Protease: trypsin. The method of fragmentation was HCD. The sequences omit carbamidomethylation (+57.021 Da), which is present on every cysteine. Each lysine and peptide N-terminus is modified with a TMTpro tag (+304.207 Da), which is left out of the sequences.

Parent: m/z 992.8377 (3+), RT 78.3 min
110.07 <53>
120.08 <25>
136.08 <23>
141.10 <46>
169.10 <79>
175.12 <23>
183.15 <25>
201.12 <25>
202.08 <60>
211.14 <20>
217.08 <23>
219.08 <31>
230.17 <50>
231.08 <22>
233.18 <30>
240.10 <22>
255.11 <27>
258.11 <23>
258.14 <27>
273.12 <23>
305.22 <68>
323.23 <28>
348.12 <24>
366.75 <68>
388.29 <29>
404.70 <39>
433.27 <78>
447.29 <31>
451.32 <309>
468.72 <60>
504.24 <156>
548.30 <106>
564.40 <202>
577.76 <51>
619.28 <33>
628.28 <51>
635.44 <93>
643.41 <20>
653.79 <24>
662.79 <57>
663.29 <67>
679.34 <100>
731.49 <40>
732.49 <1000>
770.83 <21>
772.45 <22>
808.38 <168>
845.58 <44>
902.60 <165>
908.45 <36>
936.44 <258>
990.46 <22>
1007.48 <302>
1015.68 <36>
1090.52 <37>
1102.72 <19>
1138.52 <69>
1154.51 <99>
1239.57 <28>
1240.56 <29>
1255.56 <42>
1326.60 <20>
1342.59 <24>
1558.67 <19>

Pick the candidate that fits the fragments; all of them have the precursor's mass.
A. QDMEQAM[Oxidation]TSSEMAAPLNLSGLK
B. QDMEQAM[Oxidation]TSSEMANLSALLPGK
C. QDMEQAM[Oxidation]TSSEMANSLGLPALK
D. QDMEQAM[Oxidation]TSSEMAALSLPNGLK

C, i.e. QDMEQAM[Oxidation]TSSEMANSLGLPALK. Matching b and y ions: 12 for A, 13 for B, 19 for C and 12 for D.

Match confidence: 0.98
What each peak is:
m/z 141.10: internal-PA-CO
m/z 169.10: internal-PA
m/z 183.15: internal-LP-CO
m/z 201.12: internal-SL
m/z 202.08: internal-NS
m/z 211.14: internal-LP
m/z 217.08: internal-SE
m/z 219.08: internal-AM[Oxidation]
m/z 240.10: internal-EQ-H2O
m/z 255.11: internal-ANS-H2O
m/z 258.11: internal-EQ
m/z 258.14: internal-SLG
m/z 273.12: internal-ANS
m/z 305.22: tag ion
m/z 348.12: internal-SEM
m/z 366.75: y4++
m/z 433.27: b1+
m/z 451.32: y1+
m/z 548.30: b2+
m/z 564.40: y2+
m/z 635.44: y3+
m/z 679.34: b3+
m/z 732.49: y4+
m/z 808.38: b4+
m/z 845.58: y5+
m/z 902.60: y6+
m/z 908.45: a5+
m/z 936.44: b5+
m/z 1007.48: b6+
m/z 1015.68: y7+
m/z 1090.52: b7-CH4SO+
m/z 1102.72: y8+
m/z 1154.51: b7+
m/z 1255.56: b8+
m/z 1342.59: b9+
m/z 1558.67: b11+